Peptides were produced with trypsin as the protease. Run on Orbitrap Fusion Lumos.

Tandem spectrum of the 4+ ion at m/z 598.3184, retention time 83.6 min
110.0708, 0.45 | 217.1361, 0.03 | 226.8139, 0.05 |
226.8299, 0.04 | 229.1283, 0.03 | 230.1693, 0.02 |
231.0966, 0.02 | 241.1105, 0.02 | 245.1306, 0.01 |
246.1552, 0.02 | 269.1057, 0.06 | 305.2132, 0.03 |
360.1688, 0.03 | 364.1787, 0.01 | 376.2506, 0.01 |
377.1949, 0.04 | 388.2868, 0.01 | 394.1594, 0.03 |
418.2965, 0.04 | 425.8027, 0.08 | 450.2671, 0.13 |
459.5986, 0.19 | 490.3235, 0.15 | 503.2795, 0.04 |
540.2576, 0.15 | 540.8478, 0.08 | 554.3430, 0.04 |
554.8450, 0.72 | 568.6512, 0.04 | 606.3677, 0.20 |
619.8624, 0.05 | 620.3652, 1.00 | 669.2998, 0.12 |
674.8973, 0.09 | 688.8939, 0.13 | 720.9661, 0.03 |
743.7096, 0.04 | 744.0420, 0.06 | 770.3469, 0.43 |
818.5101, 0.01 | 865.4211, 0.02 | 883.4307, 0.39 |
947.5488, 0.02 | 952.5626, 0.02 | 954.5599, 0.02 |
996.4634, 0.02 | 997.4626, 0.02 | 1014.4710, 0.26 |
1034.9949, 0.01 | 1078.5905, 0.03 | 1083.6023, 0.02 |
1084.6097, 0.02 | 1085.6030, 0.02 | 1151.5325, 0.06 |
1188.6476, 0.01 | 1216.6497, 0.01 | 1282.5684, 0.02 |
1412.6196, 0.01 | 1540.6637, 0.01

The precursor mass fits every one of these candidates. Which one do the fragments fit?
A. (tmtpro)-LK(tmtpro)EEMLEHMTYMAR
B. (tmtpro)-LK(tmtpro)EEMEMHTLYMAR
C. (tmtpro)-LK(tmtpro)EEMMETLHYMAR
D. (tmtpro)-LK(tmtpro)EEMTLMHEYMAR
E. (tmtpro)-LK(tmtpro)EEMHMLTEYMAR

Answer: E
b and y ions matched in the spectrum: 11 for A, 11 for B, 11 for C, 12 for D and 18 for E.

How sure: 0.99
Fragment ions:
| m/z | ion |
|---|---|
| 620.3652 | b5++ |
| 554.8450 | b4++ |
| 110.0708 | immonium H |
| 770.3469 | y6 |
| 883.4307 | y7 |
| 1014.4710 | y8 |
| 459.5986 | b6+++ |
| 540.2576 | y4 |
| 490.3235 | b3++ |
| 688.8939 | b6++ |
| 669.2998 | y5 |
| 425.8027 | b2++ |
| 1151.5325 | y9 |
| 269.1057 | int(MH) |
| 503.2795 | b7+++ |
| 377.1949 | y3 |
| 418.2965 | b1 |
| 305.2132 | tag ion |
| 394.1594 | int(TEY) |
| 229.1283 | y2-NH3 |
| 360.1688 | y3-NH3 |
| 217.1361 | int(ML-CO) |
| 1282.5684 | y10 |
| 241.1105 | int(MH-CO) |
| 246.1552 | y2 |
| 865.4211 | y7-H2O |
| 997.4626 | y8-H2O isotope |
| 231.0966 | int(TE) |
| 996.4634 | y8-H2O |
| 245.1306 | int(ML) |
| 1540.6637 | y12 |